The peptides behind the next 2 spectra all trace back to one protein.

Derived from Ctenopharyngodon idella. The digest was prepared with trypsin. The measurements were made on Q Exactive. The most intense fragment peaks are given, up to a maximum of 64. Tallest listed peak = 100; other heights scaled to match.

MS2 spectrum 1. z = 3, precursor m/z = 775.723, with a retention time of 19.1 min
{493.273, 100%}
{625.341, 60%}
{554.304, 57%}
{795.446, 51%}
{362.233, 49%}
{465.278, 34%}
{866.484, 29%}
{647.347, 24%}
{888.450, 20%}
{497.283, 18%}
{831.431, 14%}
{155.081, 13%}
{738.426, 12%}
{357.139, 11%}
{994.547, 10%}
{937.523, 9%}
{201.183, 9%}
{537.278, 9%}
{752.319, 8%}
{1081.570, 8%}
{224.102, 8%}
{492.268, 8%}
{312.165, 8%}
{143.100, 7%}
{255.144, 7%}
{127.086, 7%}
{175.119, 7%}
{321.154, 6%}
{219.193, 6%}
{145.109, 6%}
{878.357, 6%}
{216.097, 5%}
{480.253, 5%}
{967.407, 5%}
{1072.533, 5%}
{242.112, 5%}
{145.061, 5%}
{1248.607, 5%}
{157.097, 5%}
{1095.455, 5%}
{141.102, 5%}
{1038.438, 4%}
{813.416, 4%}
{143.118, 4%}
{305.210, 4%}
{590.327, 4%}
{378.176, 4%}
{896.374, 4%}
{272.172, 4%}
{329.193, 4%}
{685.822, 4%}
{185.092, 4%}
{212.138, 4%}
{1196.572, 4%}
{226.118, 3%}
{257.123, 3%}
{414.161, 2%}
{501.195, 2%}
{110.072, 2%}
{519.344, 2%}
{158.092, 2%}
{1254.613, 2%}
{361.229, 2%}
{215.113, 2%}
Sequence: [iTRAQ8plex]-GMPGPSGPSGDSGAAGIAGPAGPR [99%]
Ion assignments:
internal-PG-CO 127.086
internal-SG 145.061
internal-PG 155.081
internal-PS-CO 157.097
y1-NH3+ 158.092
y1+ 175.119
internal-PS 185.092
internal-SGA 216.097
internal-GPS-H2O 224.102
internal-AGP 226.118
internal-GPS 242.112
y2-NH3+ 255.144
internal-GAAG 257.123
y2+ 272.172
whole tag 305.210
y3-NH3+ 312.165
y3+ 329.193
internal-PSGD 357.139
b1+ 362.233
a2+ 465.278
y5-NH3+ 480.253
b2+ 493.273
y5+ 497.283
internal-PSGDSG 501.195
y6-NH3+ 537.278
y6+ 554.304
b3+ 590.327
y7+ 625.341
b4+ 647.347
y8+ 738.426
y9+ 795.446
b6-H2O+ 813.416
b6+ 831.431
y10+ 866.484
b7+ 888.450
y11+ 937.523
y12+ 994.547
b9+ 1072.533
y13+ 1081.570

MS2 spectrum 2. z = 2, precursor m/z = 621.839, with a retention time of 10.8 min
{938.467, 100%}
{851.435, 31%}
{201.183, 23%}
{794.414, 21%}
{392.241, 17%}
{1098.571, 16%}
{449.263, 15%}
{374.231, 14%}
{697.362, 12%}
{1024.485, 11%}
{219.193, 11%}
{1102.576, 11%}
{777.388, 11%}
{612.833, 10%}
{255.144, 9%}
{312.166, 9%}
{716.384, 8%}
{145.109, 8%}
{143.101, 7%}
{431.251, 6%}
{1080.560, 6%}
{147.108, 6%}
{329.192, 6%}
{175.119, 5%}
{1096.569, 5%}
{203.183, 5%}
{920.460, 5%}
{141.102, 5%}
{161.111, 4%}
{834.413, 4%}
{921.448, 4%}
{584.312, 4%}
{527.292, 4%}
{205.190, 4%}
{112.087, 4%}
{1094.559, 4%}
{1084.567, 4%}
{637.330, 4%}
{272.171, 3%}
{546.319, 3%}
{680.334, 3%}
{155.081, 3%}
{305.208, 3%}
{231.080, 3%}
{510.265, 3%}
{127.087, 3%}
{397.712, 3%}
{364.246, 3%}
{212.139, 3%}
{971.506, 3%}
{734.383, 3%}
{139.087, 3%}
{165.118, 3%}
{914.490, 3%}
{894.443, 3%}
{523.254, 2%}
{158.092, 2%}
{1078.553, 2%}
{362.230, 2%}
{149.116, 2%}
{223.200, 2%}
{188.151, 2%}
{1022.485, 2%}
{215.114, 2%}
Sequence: [iTRAQ8plex]-SGPP[Oxidation]GPTGPR [90%]
Ion assignments:
imm R-NH3 112.087
y1-NH3+ 158.092
y1+ 175.119
y2-NH3+ 255.144
y2+ 272.171
y3-NH3+ 312.166
y3+ 329.192
a1+ 364.246
b1+ 392.241
y8++ 397.712
b2-H2O+ 431.251
b2+ 449.263
y5-NH3+ 510.265
y5+ 527.292
b3+ 546.319
y6+ 584.312
prec-H2O++ 612.833
y7-NH3+ 680.334
y7+ 697.362
b5+ 716.384
y8-NH3+ 777.388
y8+ 794.414
y9-NH3+ 834.413
y9+ 851.435
b7+ 914.490
b8+ 971.506

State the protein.
Collagen type I alpha 2 (COLlA2, E2IPR2).

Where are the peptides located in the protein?
SGPPGPTGPR (467-476), GMPGPSGPSGDSGAAGIAGPAGPR (1020-1043).

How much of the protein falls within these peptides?
The coverage comes to 34 of 1352 residues, or 3%.